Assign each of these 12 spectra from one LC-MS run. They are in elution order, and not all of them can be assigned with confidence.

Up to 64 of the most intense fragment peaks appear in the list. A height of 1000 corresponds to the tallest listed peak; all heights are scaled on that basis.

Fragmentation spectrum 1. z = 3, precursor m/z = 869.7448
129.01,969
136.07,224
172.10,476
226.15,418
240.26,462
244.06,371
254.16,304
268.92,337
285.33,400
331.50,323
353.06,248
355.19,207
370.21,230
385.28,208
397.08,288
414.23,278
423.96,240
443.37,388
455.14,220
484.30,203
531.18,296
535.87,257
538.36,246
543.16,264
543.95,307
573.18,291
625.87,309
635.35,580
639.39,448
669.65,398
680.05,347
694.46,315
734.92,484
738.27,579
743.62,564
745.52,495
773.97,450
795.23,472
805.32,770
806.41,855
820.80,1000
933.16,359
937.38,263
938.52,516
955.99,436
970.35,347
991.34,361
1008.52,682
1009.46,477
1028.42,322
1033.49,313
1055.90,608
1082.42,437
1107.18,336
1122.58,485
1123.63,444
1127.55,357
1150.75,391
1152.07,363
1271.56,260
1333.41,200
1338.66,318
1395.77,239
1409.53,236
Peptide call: GNLEKPASTEANGSQN(+0.98)AAAEELYNK (prob. 35%); alternatively GNLEKPASTEAN(+0.98)GSQNAAAEELYNK (prob. 35%); alternatively GNLEKPASTEANGSQ(+0.98)NAAAEELYNK (prob. 20%)
Species: Xenopus laevis | Measured neutral mass: 2606.213 Da
Annotated peaks for the first candidate: imm. Y = 136.07 | b2 = 172.10 | b3 = 285.33 | b4 = 414.23 | b13²⁺ = 635.35 | b6 = 639.39 | y8 = 937.38 | y9 = 1008.52 | y9 M+1 = 1009.46 | y20²⁺ = 1033.49 | y12 = 1338.66 | y13 = 1395.77

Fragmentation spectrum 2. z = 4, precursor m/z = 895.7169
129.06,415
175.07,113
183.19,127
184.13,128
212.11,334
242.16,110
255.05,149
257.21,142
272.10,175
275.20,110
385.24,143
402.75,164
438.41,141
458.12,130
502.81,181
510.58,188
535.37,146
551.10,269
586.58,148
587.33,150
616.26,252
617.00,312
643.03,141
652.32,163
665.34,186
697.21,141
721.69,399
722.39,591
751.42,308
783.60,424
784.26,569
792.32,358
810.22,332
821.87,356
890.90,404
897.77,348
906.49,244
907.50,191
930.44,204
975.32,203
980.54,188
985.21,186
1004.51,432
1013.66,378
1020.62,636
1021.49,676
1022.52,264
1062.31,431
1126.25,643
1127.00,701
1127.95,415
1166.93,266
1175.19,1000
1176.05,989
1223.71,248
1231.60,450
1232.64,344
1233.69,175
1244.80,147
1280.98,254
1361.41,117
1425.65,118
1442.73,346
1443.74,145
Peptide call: KKPTPIQLNPNPEGTAVNGT(+79.97)PTAETNLEALQKK (prob. 70%); alternatively KKPTPIQLNPNPEGT(+79.97)AVNGTPTAETNLEALQKK (prob. 10%); alternatively another sequence or form (prob. 20%)
Measured neutral mass: 3578.838 Da
Annotated peaks for the first candidate: y1-H2O or b2²⁺ = 129.06 | b2 = 257.21 | y2 = 275.20 | y3-H2O = 385.24 | b5-NH3 = 535.37 | y5 = 587.33 | b11²⁺ = 616.26 | b6 = 665.34 | y23³⁺ = 821.87 | y16²⁺ = 897.77 | b8 = 906.49 | b9 or b20-H3PO4²⁺ = 1020.62 | y20²⁺ = 1062.31 | y21²⁺ = 1127.00 | y22²⁺ = 1175.19 | b11 = 1231.60 | b11 M+1 = 1232.64 | y11 = 1244.80 | y24²⁺ = 1280.98 | y13-NH3 = 1425.65 | y13 = 1442.73 | y13 M+1 = 1443.74

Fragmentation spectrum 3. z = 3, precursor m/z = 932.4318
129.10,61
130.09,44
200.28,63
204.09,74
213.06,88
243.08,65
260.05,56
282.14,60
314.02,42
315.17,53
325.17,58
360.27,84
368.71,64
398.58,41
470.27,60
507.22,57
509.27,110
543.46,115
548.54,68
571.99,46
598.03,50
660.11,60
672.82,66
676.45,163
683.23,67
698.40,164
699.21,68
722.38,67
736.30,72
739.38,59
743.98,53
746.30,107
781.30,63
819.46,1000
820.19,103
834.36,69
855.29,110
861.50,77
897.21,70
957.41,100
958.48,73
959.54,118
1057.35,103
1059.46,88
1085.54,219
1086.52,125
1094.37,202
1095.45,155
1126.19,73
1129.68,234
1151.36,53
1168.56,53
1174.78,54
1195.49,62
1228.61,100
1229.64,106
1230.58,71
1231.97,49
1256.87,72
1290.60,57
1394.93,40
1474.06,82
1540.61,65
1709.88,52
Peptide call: RQITAQMQQPDSSQTPDMEDFGVGK selected as M+1 (prob. 90%)
Calculated monoisotopic mass: 2793.2698 Da | Measured neutral mass: 2794.274 Da (M+1 peak)
Annotated peaks: y2 = 204.09 | y4 = 360.27 | y5 = 507.22 | b9²⁺ = 543.46 | b6 = 698.40 | b6 M+1 = 699.21 | b13²⁺ = 736.30 | y16²⁺ = 855.29 | b8 or b17²⁺ = 957.41 | b9 = 1085.54 | b9 M+1 = 1086.52 | y10 = 1094.37 | y10 M+1 = 1095.45 | y11 = 1195.49

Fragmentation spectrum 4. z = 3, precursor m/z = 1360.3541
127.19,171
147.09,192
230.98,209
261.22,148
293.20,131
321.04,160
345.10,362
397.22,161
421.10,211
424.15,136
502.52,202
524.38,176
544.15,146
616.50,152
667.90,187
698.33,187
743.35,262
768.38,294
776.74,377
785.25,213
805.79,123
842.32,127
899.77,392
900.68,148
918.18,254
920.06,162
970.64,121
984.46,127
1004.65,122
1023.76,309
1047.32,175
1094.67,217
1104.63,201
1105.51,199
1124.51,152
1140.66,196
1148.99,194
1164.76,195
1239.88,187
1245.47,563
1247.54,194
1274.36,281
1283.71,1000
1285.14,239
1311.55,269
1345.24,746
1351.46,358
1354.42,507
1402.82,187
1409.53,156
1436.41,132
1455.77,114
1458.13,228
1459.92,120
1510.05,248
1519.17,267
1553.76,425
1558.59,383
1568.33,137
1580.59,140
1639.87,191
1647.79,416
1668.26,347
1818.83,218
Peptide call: TENPVLMGMSSQNGQLRGPLKPSAGPGGGGTQTQ(+0.98)QINQLK selected as M+1 (prob. 40%); alternatively TENPVLMGMSSQNGQLRGPLKPSAGPGGGGTQ(+0.98)TQQINQLK selected as M+1 (prob. 25%); alternatively TENPVLMGMSSQN(+0.98)GQLRGPLKPSAGPGGGGTQTQQINQLK selected as M+1 (prob. 10%); alternatively TENPVLMGMSSQNGQ(+0.98)LRGPLKPSAGPGGGGTQTQQINQLK selected as M+1 (prob. 5%); alternatively another sequence or form (prob. 20%)
Measured neutral mass: 4078.040 Da (M+1 peak)
Annotated peaks for the first candidate: y1 = 147.09 | b2 = 230.98 | b3 = 345.10 | b4-H2O = 424.15 | y6 = 743.35 | b7-NH3 = 768.38 | b7 = 785.25 | b8 = 842.32 | y20²⁺ = 984.46 | y37³⁺ = 1245.47 | b24²⁺ or a12 = 1247.54 | y38³⁺ = 1283.71 | b39³⁺ = 1311.55 | y27²⁺ = 1345.24 | y30²⁺ = 1510.05 | y31²⁺ or b32²⁺ = 1553.76 | y33²⁺ = 1647.79 | b34²⁺ = 1668.26 | y36²⁺ = 1818.83

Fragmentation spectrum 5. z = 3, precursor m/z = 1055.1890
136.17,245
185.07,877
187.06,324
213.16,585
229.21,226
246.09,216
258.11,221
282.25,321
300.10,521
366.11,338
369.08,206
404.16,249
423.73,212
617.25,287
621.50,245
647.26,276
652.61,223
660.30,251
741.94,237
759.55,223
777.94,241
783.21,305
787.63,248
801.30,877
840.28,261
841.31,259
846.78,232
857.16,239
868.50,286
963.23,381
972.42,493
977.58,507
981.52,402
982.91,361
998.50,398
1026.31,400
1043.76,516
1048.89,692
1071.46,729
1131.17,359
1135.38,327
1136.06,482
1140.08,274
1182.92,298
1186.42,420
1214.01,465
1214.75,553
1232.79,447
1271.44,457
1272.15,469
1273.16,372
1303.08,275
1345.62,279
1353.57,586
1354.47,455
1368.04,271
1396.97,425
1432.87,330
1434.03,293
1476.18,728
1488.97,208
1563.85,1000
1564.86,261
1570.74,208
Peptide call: LVSASYDGTAQVWDVLQEEPLSNYRGHK selected as M+1 (prob. 85%); alternatively another sequence or form (prob. 15%)
Calculated monoisotopic mass: 3161.5418 Da | Measured neutral mass: 3162.545 Da (M+1 peak)
Annotated peaks: imm. Y = 136.17 | a2 = 185.07 | b2 = 213.16 | b3 = 300.10 | b6 = 621.50 | y5 = 660.30 | prec-H2O³⁺ = 1048.89 | y9 = 1071.46 | y19²⁺ = 1135.38 | y21²⁺ = 1214.01 | y22²⁺ = 1271.44 | y23²⁺ = 1353.57 | y24²⁺ = 1396.97 | y26²⁺ = 1476.18 | y13 = 1570.74

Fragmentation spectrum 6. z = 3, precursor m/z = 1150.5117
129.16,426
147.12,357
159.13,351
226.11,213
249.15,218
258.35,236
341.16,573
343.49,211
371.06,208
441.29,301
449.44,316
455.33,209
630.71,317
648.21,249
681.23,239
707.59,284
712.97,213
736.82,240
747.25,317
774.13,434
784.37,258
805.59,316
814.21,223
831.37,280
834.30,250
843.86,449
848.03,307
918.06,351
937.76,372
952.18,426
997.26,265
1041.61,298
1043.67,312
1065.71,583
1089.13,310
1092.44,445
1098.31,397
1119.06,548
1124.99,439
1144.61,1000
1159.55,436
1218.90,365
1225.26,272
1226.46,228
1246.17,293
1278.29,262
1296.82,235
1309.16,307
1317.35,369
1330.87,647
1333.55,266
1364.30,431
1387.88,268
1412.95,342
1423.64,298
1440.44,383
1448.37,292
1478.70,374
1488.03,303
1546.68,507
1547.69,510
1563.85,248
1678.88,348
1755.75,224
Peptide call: YFYVHEISGESQWEFPEVEEEEGGAASQSK selected as M+1 (prob. 90%)
Calculated monoisotopic mass: 3447.5055 Da | Species: Xenopus laevis | Measured neutral mass: 3448.513 Da (M+1 peak)
Annotated peaks: y1-H2O = 129.16 | y1 = 147.12 | imm. W = 159.13 | y7 = 648.21 | y15²⁺ = 774.13 | b13²⁺ = 814.21 | y9 = 834.30 | b15²⁺ = 952.18 | y11 = 1092.44 | b12-NH3 = 1423.64 | y27²⁺ = 1488.03 | y15 = 1546.68 | y15 M+1 = 1547.69 | b14 = 1755.75

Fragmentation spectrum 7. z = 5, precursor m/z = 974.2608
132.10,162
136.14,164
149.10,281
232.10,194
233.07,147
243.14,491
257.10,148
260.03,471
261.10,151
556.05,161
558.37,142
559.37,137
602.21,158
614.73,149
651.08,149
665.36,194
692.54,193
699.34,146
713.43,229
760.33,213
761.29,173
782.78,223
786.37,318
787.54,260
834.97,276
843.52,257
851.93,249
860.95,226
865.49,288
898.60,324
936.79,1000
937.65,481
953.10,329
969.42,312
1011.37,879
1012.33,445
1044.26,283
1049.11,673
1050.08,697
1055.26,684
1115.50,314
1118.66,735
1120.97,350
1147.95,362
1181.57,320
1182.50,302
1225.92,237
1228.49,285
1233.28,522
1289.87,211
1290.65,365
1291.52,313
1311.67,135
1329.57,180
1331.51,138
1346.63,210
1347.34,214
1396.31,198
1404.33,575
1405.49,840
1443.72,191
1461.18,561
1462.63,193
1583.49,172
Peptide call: MQQCLRPEELTNQMNQIDLNTQHEQLEESYQQLVEEYRR selected as M+3 (prob. 40%); alternatively MQQCLRPEELTNQMNQIDLN(+0.98)TQHEQLEESYQQLVEEYRR selected as M+2 (prob. 30%); alternatively MQQCLRPEELTNQMN(+0.98)QIDLNTQHEQLEESYQQLVEEYRR selected as M+2 (prob. 10%); alternatively another sequence or form (prob. 20%)
Measured neutral mass: 4866.268 Da (M+3 peak)
Annotated peaks for the first candidate: imm. Y = 136.14 | a2 = 232.10 | b2 = 260.03 | b9²⁺ = 558.37 | b10²⁺ = 614.73 | b11²⁺ = 665.36 | y10²⁺ = 692.54 | b6 = 760.33 | b13²⁺ = 786.37 | b14²⁺ = 851.93 | y22³⁺ = 936.79 | y16²⁺ = 1050.08 | y25³⁺ = 1055.26 | b9 = 1115.50 | y17²⁺ = 1118.66 | b10 = 1228.49 | y19²⁺ = 1233.28 | b11-H2O = 1311.67 | b11 = 1329.57 | y21²⁺ = 1346.63 | y22²⁺ = 1404.33 | b12 = 1443.72 | y23²⁺ = 1461.18

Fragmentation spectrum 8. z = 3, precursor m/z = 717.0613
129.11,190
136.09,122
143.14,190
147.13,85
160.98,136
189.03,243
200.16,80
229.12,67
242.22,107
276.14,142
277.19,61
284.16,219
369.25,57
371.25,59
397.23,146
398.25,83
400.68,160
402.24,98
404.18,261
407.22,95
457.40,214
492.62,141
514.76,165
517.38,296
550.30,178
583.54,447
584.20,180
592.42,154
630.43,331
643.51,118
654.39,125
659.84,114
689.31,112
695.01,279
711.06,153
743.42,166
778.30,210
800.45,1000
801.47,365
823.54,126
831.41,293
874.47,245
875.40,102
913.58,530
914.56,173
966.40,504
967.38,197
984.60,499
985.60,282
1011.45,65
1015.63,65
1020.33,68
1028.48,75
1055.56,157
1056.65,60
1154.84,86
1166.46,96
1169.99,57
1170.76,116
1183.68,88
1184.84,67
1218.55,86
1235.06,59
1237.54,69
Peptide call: STPREFLC(+31.99)QAALGLILKEK (prob. 90%)
Calculated monoisotopic mass: 2148.1613 Da | Species: Xenopus laevis | Measured neutral mass: 2148.162 Da
Annotated peaks: y1-H2O = 129.11 | y1 = 147.13 | a2 = 160.98 | b2 = 189.03 | y2 = 276.14 | y3 = 404.18 | y8²⁺ = 457.40 | y4 = 517.38 | b10²⁺ = 583.54 | y11²⁺ = 592.42 | y5 = 630.43 | y17³⁺ = 654.39 | y12²⁺ = 659.84 | b13-H2O²⁺ = 695.01 | prec-H2O³⁺ = 711.06 | y6 = 743.42 | y7 = 800.45 | y7 M+1 = 801.47 | b7 = 831.41 | y8 = 913.58 | y8 M+1 = 914.56 | b8 = 966.40 | b8 M+1 = 967.38 | y9 = 984.60 | y9 M+1 = 985.60 | y10 = 1055.56 | y10 M+1 = 1056.65 | y11 = 1183.68 | y11 M+1 = 1184.84 | b11-H2O = 1218.55

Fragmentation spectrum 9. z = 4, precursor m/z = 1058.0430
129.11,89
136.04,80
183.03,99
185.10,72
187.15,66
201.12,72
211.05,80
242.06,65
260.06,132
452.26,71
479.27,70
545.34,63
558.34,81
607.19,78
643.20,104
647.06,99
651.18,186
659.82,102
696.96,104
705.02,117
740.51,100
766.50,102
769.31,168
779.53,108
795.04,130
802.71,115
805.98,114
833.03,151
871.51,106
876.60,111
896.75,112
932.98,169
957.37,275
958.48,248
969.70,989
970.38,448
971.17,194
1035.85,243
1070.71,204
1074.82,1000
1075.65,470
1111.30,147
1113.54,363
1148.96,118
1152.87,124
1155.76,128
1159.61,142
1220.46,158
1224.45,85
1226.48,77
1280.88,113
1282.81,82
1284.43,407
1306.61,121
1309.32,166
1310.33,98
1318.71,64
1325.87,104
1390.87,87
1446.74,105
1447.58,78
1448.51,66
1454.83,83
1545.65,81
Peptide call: FIPREEGPYEVEVTYDGVPIPGSPFPVEAVPSTNPSKVK selected as M+1 (prob. 90%)
Calculated monoisotopic mass: 4227.1416 Da | Measured neutral mass: 4228.143 Da (M+1 peak)
Annotated peaks: y1-H2O = 129.11 | imm. Y = 136.04 | y9²⁺ = 479.27 | b9²⁺ = 545.34 | y5 = 558.34 | b5 = 643.20 | y19³⁺ = 647.06 | b11²⁺ = 659.82 | y9 = 957.37 | y19²⁺ = 969.70 | y21²⁺ = 1074.82 | y23²⁺ = 1152.87 | y25-H2O²⁺ = 1282.81 | b24-NH3²⁺ or b24-H2O²⁺ = 1306.61 | b12 = 1446.74 | b12 M+1 = 1447.58 | b13 = 1545.65

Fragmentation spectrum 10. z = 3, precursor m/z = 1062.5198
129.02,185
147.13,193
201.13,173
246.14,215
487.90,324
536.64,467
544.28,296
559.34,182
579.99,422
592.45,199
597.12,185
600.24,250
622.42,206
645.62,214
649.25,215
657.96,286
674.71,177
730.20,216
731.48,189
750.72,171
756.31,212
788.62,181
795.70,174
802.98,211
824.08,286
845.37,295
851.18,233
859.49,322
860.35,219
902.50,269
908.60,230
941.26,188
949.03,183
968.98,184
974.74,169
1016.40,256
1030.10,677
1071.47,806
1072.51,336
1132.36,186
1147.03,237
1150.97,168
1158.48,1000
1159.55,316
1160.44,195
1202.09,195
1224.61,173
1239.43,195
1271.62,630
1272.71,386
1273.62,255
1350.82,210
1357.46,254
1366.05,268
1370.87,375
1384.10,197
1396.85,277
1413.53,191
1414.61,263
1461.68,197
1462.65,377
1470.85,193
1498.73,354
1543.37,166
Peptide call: SGEGMGIRLDS(+79.97)ASAFQGAVISPHYDSLLVK (prob. 55%); alternatively SGEGMGIRLDSAS(+79.97)AFQGAVISPHYDSLLVK (prob. 40%)
Measured neutral mass: 3184.538 Da
Annotated peaks for the first candidate: y1-H2O = 129.02 | y1 = 147.13 | y2 = 246.14 | y8²⁺ = 487.90 | y5 = 559.34 | y10²⁺ = 579.99 | b11²⁺ = 592.45 | b13-H3PO4²⁺ = 622.42 | b14-H3PO4²⁺ = 657.96 | b15-H3PO4²⁺ = 731.48 | b17-H3PO4²⁺ = 824.08 | b18-H3PO4²⁺ = 859.49 | b18²⁺ = 908.60 | b19-H2O²⁺ = 949.03 | b10 = 1016.40 | prec-H3PO4³⁺ = 1030.10 | y9 = 1071.47 | y9 M+1 = 1072.51 | y10 = 1158.48 | y10 M+1 = 1159.55 | y11 = 1271.62 | y11 M+1 = 1272.71 | b26²⁺ = 1357.46 | y12 = 1370.87 | b27²⁺ = 1414.61 | b28-H2O²⁺ or b15-H3PO4 = 1461.68 | b28²⁺ = 1470.85 | y14 = 1498.73

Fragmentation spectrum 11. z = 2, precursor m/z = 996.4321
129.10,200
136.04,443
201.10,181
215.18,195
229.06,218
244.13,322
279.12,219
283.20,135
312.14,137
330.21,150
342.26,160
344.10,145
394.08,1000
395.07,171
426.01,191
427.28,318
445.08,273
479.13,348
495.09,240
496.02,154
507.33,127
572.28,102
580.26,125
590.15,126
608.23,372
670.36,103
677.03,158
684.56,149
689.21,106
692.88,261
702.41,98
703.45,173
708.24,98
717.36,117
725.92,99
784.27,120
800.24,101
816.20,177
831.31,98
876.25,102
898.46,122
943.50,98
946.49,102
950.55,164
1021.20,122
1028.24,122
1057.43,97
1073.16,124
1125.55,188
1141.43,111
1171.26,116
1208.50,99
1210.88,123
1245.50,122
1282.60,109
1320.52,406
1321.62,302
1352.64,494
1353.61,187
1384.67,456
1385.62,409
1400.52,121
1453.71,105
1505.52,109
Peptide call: YDDITPEDIM(+31.99)SAAMYPK (prob. 15%); alternatively YDDITPEDIMSAAM(+31.99)YPK (prob. 15%); alternatively another sequence or form (prob. 70%)
Measured neutral mass: 1990.850 Da
Annotated peaks for the first candidate: y1-H2O = 129.10 | y2 = 244.13 | b2 = 279.12 | b3 = 394.08 | b3 M+1 = 395.07 | a4 = 479.13 | b4 = 507.33 | a5 = 580.26 | b5-H2O = 590.15 | b5 = 608.23 | y12²⁺ = 692.88 | y10-NH3 = 1141.43 | y12 = 1384.67 | y12 M+1 = 1385.62

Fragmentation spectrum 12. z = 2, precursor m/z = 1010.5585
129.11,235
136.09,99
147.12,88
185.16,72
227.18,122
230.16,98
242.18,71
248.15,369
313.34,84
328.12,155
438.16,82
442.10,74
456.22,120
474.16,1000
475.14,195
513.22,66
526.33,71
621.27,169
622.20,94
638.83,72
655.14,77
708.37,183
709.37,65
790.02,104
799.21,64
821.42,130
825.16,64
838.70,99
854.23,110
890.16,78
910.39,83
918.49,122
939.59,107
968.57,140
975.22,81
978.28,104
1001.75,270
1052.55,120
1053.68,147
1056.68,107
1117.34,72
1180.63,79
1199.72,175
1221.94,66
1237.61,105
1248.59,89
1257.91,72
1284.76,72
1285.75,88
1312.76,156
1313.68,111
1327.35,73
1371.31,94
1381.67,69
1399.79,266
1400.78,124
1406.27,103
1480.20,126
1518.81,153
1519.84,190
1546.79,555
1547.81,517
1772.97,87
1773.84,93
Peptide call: ALGAEVLERLFLSFPQ(+0.98)TK (prob. 98%)
Calculated monoisotopic mass: 2019.1041 Da | Measured neutral mass: 2019.102 Da
Annotated peaks: y1-H2O = 129.11 | y1 = 147.12 | b2 = 185.16 | y2-H2O = 230.16 | b3 = 242.18 | y2 = 248.15 | b4 = 313.34 | b5 = 442.10 | y4-H2O = 456.22 | y4 = 474.16 | y4 M+1 = 475.14 | a6 = 513.22 | y5 = 621.27 | y6 = 708.37 | y6 M+1 = 709.37 | y13²⁺ = 790.02 | y7 = 821.42 | y15²⁺ = 890.16 | y16²⁺ = 918.49 | b9 = 939.59 | y8 = 968.57 | y17²⁺ = 975.22 | prec-H2O²⁺ = 1001.75 | b10 = 1052.55 | b11 = 1199.72 | y10 = 1237.61 | a12 = 1284.76 | b12 = 1312.76 | b12 M+1 = 1313.68 | b13-H2O = 1381.67 | b13 = 1399.79 | b13 M+1 = 1400.78 | a14 = 1518.81 | b14 = 1546.79 | b14 M+1 = 1547.81 | b16 = 1772.97 | b16 M+1 = 1773.84

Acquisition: This sample is of Xenopus laevis origin. The study asks why the histone variant H3.3, and in particular its serine 31, is required for Xenopus gastrulation. Biotinylated H3.3 N-terminal tail peptides (wild type, S31A, phospho-mimic S31D) were used as baits in pull-downs from interphase or mitotic Xenopus egg extracts to identify proteins attracted or repelled by the S31 change. Conditions of this sample: material: egg extract; extract: biotinylated H3.3 N-terminal tail peptide pull-down, streptavidin beads. Peptides were produced with trypsin as the protease. The measurements used Orbitrap Fusion as the mass spectrometer and HCD for fragmentation. Fragment tolerance: 0.5 m/z.